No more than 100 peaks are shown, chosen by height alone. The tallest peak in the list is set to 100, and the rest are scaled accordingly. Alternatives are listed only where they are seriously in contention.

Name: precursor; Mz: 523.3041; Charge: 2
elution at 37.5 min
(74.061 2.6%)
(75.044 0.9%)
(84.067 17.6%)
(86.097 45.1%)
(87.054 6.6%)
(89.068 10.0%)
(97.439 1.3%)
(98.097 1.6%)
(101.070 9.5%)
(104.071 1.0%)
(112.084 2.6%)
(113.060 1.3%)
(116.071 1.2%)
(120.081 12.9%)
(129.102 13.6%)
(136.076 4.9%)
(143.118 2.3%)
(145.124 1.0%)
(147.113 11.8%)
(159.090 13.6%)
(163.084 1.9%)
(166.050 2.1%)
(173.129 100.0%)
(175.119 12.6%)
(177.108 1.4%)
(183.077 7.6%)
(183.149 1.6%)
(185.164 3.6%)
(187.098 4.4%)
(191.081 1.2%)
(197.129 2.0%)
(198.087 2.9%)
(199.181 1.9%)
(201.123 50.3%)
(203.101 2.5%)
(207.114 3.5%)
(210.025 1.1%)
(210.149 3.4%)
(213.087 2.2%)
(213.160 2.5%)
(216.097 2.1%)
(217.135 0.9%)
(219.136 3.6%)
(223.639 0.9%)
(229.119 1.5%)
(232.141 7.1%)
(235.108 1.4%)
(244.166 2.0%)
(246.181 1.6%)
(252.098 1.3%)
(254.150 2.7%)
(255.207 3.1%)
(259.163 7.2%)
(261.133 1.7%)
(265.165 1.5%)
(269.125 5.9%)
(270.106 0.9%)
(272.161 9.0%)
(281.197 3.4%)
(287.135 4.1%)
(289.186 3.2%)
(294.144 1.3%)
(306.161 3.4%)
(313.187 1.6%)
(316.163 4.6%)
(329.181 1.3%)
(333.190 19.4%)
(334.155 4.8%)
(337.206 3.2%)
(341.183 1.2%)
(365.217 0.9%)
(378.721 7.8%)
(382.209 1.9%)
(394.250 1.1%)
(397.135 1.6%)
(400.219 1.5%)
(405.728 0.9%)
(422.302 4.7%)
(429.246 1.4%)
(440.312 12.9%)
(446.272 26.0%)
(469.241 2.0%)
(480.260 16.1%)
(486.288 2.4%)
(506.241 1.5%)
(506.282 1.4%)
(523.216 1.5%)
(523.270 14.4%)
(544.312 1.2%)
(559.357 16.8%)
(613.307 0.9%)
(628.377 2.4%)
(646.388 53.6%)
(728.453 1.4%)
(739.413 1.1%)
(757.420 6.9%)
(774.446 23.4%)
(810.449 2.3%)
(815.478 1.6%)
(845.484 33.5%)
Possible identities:
- SLAQSILTGR: near certain, 99%
Theoretical neutral mass: 1044.5928 Da
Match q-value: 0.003
Precursor neutral mass: 1044.594 Da
Peptide ends: one end was not made by the enzyme
Identified fragments:
imm. T	74.061
imm. L/I	86.097
imm. Q	101.070
a2	173.129
y1	175.119
QS-H2O internal	198.087
b2	201.123
QS internal	216.097
y2	232.141
a3	244.166
b3-H2O	254.150
AQS-H2O internal	269.125
b3	272.161
AQS internal	287.135
LAQ internal	313.187
y3-NH3	316.163
QSI internal	329.181
y3	333.190
y7-H2O++	378.721
b4-H2O	382.209
b4	400.219
y4-NH3	429.246
y4	446.272
b5-H2O	469.241
y5	559.357
y6-H2O	628.377
y6	646.388
y7-NH3	757.420
y7	774.446
y8	845.484

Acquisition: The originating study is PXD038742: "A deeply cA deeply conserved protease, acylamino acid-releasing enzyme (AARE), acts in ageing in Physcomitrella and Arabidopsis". Recorded for this sample: organism: Physcomitrella patens. The sample was digested using trypsin. The mass spectrometer was Q Exactive.